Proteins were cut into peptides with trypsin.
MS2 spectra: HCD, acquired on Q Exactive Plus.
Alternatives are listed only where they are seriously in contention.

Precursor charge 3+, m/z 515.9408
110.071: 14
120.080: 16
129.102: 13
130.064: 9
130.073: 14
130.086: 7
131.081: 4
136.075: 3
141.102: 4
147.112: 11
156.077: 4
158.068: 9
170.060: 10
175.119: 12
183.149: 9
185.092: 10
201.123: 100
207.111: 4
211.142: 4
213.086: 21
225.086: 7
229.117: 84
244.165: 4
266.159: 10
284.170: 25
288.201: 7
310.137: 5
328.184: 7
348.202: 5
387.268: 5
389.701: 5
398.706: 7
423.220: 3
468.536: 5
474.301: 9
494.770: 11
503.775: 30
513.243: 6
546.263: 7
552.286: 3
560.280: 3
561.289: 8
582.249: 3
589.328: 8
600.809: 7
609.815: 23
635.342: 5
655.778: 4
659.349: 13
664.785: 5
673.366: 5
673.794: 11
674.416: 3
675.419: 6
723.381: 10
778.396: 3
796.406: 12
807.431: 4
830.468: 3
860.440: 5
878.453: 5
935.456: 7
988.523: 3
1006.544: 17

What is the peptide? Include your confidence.
1) DLVPDPLHLFDHK, 99%

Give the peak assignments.
110.07 -> imm. H, 120.08 -> imm. F, 129.10 -> y1-18, 130.09 -> y1-17, 147.11 -> y1, 183.15 -> int PL-28, 185.09 -> int PD-28, 201.12 -> a2, 211.14 -> int PL, 213.09 -> int PD, 229.12 -> b2, 266.16 -> y2-18, 284.17 -> y2, 310.14 -> int PDP, 328.18 -> b3, 348.20 -> int PLH, 389.70 -> y6-18^2, 398.71 -> y6^2, 423.22 -> int PDPL, 494.77 -> y8-18^2, 503.78 -> y8^2, 513.24 -> int HLFD, 546.26 -> y4, 552.29 -> y9-18^2, 560.28 -> int PDPLH, 561.29 -> y9^2, 600.81 -> y10-18^2, 609.82 -> y10^2, 659.35 -> y5, 673.37 -> int PDPLHL, 723.38 -> int PLHLFD, 778.40 -> y6-18, 796.41 -> y6, 988.52 -> y8-18, 1006.54 -> y8